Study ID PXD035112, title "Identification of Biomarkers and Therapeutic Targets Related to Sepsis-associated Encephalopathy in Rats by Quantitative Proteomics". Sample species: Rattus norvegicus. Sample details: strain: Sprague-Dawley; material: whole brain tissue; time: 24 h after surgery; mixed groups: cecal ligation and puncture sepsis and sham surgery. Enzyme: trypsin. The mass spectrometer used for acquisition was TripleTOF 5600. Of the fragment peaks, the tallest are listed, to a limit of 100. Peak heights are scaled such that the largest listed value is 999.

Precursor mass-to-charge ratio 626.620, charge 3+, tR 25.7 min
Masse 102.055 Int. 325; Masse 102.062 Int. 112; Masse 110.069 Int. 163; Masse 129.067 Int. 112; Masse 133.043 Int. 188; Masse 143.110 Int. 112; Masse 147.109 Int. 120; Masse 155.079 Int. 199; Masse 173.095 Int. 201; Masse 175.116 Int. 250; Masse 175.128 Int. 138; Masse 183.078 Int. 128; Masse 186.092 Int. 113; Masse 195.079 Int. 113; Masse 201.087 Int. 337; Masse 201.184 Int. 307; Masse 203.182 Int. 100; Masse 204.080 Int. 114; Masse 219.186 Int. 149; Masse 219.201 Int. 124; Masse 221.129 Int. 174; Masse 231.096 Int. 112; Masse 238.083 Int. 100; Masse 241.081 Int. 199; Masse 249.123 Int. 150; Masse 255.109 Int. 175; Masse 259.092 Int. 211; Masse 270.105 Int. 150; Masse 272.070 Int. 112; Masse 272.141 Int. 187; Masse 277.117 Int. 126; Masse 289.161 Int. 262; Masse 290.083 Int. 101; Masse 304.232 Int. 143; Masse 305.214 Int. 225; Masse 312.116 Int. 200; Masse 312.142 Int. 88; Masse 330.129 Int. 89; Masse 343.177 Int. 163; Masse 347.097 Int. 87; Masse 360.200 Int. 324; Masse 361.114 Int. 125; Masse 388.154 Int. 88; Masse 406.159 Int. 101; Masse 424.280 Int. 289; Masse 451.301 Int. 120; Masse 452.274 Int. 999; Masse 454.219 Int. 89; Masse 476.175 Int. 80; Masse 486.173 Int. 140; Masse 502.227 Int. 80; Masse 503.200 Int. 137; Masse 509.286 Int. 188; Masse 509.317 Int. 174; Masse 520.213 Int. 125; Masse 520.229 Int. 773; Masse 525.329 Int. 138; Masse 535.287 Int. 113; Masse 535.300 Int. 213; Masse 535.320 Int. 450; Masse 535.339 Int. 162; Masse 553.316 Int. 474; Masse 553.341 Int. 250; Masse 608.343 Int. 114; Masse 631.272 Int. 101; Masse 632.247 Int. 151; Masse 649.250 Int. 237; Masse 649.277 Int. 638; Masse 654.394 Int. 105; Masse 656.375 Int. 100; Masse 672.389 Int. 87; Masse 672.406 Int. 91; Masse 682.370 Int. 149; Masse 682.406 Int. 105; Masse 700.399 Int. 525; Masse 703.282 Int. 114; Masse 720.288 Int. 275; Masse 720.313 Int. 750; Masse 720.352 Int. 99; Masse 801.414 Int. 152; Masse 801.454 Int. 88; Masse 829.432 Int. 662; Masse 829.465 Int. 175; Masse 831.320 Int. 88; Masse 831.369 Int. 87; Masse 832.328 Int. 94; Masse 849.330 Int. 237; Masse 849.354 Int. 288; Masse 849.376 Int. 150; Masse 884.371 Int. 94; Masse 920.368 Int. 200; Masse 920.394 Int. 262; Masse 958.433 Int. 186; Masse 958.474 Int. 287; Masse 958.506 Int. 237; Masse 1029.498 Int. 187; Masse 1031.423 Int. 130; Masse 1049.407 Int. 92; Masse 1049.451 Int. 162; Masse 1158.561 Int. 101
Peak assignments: 452.274: b(1) | 520.229: y(4) | 720.313: y(6) | 829.432: b(4) | 649.277: y(5) | 700.399: b(3) | 535.320: b(2)-H2O | 201.087: int(EA) | 102.055: imm. E | 360.200: y(3) | 424.280: a(1) | 849.354: y(7) | 958.474: b(5) | 289.161: y(2) | 920.394: y(8) | 175.116: y(1) | 305.214: intact tag | 259.092: int(EE) | 241.081: int(EE-H2O) | 133.043: imm. C(cam) | 221.129: int(TF-CO) | 343.177: y(3)-NH3 | 1049.451: y(9) | 632.247: y(5)-NH3 | 249.123: int(TF) | 525.329: a(2) | 503.200: y(4)-NH3 | 1031.423: y(9)-H2O | 183.078: int(EA-H2O) | 277.117: int(FE) | 703.282: y(6)-NH3 | 272.070: int(EC(cam)-H2O) | 231.096: int(EE-CO) | 1158.561: b(7) | 290.083: int(EC(cam)) | 406.159: int(FEE) | 631.272: y(5)-H2O | 832.328: y(7)-NH3 | 672.406: a(3) | 330.129: int(EEA)
Ranked matches: {"(itraq8)-FTFEEAEAEC(cam)ANR": "almost certain"}
PTMs: an iTRAQ 8-plex tag on the N-terminus and carbamidomethylation on C10; Monoisotopic mass: 1876.8568 Da; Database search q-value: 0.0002; Source protein: Versican core protein (Fragments) (Vcan, Q9ERB4); Location: 261-273; Protein's organism: Rattus norvegicus; Order not fixed by the main ion series: T2-F3